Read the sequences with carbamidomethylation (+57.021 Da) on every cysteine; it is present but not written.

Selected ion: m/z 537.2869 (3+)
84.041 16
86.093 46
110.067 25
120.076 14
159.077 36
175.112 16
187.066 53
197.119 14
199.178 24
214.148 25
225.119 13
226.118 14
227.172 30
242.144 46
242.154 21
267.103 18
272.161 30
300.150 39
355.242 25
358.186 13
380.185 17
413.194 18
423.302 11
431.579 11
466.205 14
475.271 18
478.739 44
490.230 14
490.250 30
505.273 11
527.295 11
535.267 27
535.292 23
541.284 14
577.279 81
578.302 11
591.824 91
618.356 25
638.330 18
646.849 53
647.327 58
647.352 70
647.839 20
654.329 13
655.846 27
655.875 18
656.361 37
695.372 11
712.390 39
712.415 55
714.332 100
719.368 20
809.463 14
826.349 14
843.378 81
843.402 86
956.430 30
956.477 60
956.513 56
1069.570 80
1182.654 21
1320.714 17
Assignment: DALQLLIEHSWER (99%)
Modified residues: none; Molecular formula: C72H112N20O22; Precursor error: +8.0 ppm; Explained intensity: 45%; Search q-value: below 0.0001; Protein: Cytochrome P450 26A1 (CYP26A1, O43174); Protein positions: 269-281; Protein's organism: Homo sapiens; Precursor neutral mass: 1608.839 Da; Order not fixed by the main ion series: D1-A2, W11-R13
Fragment annotation: 159.077 -> a2, 272.161 -> a3, 300.150 -> b3, 413.194 -> y6-H2O²⁺, 478.739 -> y7²⁺, 490.250 -> y3, 535.267 -> y8²⁺, 577.279 -> y4, 591.824 -> y9²⁺, 646.849 -> y10-H2O²⁺, 647.327 -> y10-NH3²⁺, 647.352 -> y10-H2O²⁺ M+1, 655.846 -> y10²⁺, 712.390 -> y11²⁺, 714.332 -> y5, 826.349 -> y6-NH3, 843.378 -> y6, 956.477 -> y7

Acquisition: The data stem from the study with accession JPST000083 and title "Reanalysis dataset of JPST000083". Source species: Homo sapiens. Conditions of this sample: strain: 414C2 induced pluripotent stem cell line; material: cells. Peptides were produced with trypsin as the protease. Note that the instrument was TripleTOF 5600.